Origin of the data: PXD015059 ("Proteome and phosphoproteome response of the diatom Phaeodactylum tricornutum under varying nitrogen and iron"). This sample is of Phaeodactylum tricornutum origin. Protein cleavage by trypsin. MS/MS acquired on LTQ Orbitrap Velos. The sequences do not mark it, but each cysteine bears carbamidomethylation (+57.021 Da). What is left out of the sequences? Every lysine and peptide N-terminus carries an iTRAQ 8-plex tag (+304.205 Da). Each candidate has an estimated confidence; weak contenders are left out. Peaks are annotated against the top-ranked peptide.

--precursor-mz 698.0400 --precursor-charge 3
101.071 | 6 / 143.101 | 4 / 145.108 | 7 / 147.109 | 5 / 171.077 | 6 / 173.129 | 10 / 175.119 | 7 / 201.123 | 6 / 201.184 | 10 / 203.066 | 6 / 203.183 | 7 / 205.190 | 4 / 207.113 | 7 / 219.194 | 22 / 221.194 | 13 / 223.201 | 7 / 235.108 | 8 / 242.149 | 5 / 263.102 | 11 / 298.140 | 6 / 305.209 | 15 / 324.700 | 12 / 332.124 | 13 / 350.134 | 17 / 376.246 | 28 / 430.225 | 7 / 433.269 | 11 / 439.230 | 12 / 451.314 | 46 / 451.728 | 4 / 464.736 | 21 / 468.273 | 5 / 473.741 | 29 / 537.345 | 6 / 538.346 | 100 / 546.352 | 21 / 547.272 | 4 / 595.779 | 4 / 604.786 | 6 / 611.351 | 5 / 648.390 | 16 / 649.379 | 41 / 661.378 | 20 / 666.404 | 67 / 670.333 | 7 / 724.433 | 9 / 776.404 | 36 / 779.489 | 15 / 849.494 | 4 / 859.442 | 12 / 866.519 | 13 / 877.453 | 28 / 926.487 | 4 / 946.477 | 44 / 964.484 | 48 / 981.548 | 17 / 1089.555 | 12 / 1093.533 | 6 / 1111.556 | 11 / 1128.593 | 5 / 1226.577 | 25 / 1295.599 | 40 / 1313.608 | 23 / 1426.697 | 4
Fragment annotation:
538.346 → y2
666.404 → y3
964.484 → b7
451.314 → y1
946.477 → b7-18
649.379 → y3-17
1295.599 → b10-18
776.404 → b5
376.246 → b1
877.453 → b6
1226.577 → b9
1313.608 → b10
546.352 → b3
661.378 → b4
350.134 → SFD internal
981.548 → y6
648.390 → y3-18
779.489 → y4
305.209 → intact tag
332.124 → SFD-18 internal
866.519 → y5
324.700 → y3-18^2
859.442 → b6-18
1111.556 → b8
433.269 → b2
263.102 → FD internal
173.129 → SL-28 internal
235.108 → SF internal
207.113 → SF-28 internal
201.123 → SL internal
1093.533 → b8-18
101.071 → Q immonium
203.066 → DS internal
242.149 → LQ internal
1426.697 → b11
849.494 → y5-17
Rank 1: AGLDDTSFDSLQSK
Est. probability: 99%
Elemental formula: C76[13C]14H146N22[15N]2O32
Bonds covered: 13 of 13
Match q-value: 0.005
Precursor neutral mass: 2091.098 Da